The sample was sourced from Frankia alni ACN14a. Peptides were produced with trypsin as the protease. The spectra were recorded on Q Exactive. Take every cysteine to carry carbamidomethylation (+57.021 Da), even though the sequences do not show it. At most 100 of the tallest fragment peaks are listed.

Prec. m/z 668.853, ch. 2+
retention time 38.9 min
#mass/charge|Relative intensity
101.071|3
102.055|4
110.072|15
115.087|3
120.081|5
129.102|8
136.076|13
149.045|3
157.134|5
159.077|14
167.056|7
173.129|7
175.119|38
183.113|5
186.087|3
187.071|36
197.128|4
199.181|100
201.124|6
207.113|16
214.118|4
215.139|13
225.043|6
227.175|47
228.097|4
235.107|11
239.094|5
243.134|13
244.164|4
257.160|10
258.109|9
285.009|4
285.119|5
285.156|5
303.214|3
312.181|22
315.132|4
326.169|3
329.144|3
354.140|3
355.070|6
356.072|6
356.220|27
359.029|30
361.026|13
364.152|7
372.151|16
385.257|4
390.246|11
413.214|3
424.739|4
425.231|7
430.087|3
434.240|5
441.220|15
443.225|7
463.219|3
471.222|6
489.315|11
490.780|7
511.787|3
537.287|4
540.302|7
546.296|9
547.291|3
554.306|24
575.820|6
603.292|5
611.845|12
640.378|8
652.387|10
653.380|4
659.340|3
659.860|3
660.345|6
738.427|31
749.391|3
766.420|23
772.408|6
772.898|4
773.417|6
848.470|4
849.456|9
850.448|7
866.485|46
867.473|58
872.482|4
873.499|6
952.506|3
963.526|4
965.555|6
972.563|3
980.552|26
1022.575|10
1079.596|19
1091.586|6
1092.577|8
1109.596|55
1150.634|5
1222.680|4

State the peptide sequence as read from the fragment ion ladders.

Charge 2+ and m/z 668.853 put the neutral mass of the precursor at 1335.691 Da.

Stepping through the y ions from the C-terminus, beginning from water plus a proton (19.018):
y1 175.119: +156.101 = R
y2 312.181: +137.062 = H
y3 441.220: +129.039 = E
y4 554.306: +113.086 = L/I
y6 738.427: +184.121 = possibly A + L/I (order not shown)
y7 866.485: +128.058 = Q
y8 965.555: +99.070 = V
y9 1022.575: +57.020 = G
y10 1079.596: +57.021 = G
y11 1150.634: +71.038 = A
Final y -> MH+: 186.06 = possibly W, or A + D, or E + G (order not shown)

The b-ion series, read from the N-terminus, with a start of 1.007 (one proton):
b ion 187.071: +186.064 = possibly W, or A + D, or E + G (order not shown)
b ion 258.109: +71.038 = A
b ion 315.132: +57.023 = G
b ion 372.151: +57.019 = G
b ion 471.222: +99.071 = V

Combined: [gap 186.064]AGGVQ[gap 184.121]LEHR. These steps give only the mass of each gap. Mass does not tell L from I, so L stands for either.

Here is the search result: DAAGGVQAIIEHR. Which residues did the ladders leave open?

186.064 = DA (calculated 186.064)
184.121 = AI (calculated 184.121)
Total: 1335.690 Da calculated, 1335.691 Da from the precursor.

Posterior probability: 99%
Marked peaks: 101.071 Q immonium, 102.055 E immonium, 110.072 H immonium, 159.077 a2, 175.119 y1, 186.087 int. AGG, 187.071 b2, 214.118 int. GGV, 258.109 b3, 285.156 int. GVQ, 312.181 y2, 315.132 b4, 354.140 b5-H2O, 356.220 int. IIE, 372.151 b5, 424.739 y7-H2O^2, 425.231 y7-NH3^2, 441.220 y3, 443.225 a6, 471.222 b6, 511.787 y9^2, 540.302 y10^2, 554.306 y4, 575.820 y11^2, 660.345 p-NH3^2, 738.427 y6, 848.470 y7-H2O, 849.456 y7-NH3, 866.485 y7, 965.555 y8, 1022.575 y9, 1079.596 y10, 1150.634 y11